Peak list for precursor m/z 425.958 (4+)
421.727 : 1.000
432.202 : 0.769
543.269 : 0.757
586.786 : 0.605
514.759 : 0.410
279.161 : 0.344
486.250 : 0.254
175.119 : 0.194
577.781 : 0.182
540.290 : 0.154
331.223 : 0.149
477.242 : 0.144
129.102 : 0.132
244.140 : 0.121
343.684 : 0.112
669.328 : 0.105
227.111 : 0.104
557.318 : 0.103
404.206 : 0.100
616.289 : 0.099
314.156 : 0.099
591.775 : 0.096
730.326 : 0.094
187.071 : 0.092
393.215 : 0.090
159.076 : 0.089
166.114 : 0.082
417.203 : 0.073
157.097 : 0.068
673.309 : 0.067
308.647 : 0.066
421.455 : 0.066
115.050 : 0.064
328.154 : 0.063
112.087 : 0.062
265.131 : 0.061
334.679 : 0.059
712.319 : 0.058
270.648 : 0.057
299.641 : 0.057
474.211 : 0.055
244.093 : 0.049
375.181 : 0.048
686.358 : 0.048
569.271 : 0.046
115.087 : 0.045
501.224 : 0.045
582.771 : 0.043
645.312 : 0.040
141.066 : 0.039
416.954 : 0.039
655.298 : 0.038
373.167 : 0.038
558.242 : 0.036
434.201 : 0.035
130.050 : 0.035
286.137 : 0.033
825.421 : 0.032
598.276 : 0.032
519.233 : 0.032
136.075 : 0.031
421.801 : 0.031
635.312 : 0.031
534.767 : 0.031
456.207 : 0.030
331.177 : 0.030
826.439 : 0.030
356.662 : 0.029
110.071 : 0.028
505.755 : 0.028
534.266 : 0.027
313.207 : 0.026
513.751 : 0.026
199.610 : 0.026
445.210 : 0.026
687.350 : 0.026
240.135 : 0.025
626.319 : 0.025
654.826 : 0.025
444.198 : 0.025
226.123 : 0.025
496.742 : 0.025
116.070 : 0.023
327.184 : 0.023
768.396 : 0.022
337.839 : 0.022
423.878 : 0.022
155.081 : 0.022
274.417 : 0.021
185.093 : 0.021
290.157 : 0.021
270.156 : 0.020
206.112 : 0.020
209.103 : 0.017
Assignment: SRMGPSGGEGVEPERR
Certainty: 99%
PTMs: none
Calculated mass: 1699.8060 Da
Explained intensity: 85%
Cleavages seen: 13 of 15
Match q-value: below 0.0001
Protein: LIM and SH3 domain protein 1 (Lasp1, Q61792)
Protein positions: 129-144
Taxon: Mus musculus
Observed mass: 1699.803 Da
Fragment matches: 421.73 y7++, 432.20 b4, 543.27 y10++, 586.79 y11++, 514.76 y9++, 279.16 y4++, 486.25 y8++, 175.12 y1, 577.78 y11-H2O++, 540.29 y4-NH3, 331.22 y2, 477.24 y8-H2O++, 129.10 int. GV-CO, 244.14 b2, 343.68 y5++, 669.33 y5-NH3, 227.11 b2-NH3, 557.32 y4, 404.21 a4, 616.29 b6, 730.33 b8, 187.07 int. GE, 393.22 y6++, 159.08 int. GE-CO, 166.11 y2++, 157.10 int. GV, 673.31 b7, 308.65 b6++, 421.46 precursor-H2O++++, 115.05 int. GG, 328.15 b7-H2O++, 112.09 imm R-NH3, 265.13 b5++, 334.68 y5-H2O++, 712.32 b8-H2O, 270.65 y4-NH3++, 299.64 b6-H2O++, 244.09 int. GGE, 375.18 b3, 686.36 y5, 645.31 a7, 655.30 b7-H2O, 825.42 y7-NH3, 598.28 b6-H2O, 635.31 y12++, 534.77 y10-H2O++ M+1, 356.66 b8-H2O++, 505.76 y9-H2O++, 534.27 y10-H2O++, 313.21 y2-H2O, 768.40 y6-NH3, 423.88 y12+++, 155.08 int. GP, 185.09 int. PS, 270.16 y4-H2O++

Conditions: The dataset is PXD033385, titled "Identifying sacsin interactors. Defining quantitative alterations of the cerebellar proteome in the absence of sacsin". Organisms in this study: Homo sapiens and Mus musculus. Conditions of this sample: strain: C57BL/6; material: cerebellum; genotype: Sacs knockout; extract: whole tissue lysate (8 M urea); method: Orbitrap Exploris 480. Proteins were proteolysed with trypsin. Fragmented by HCD.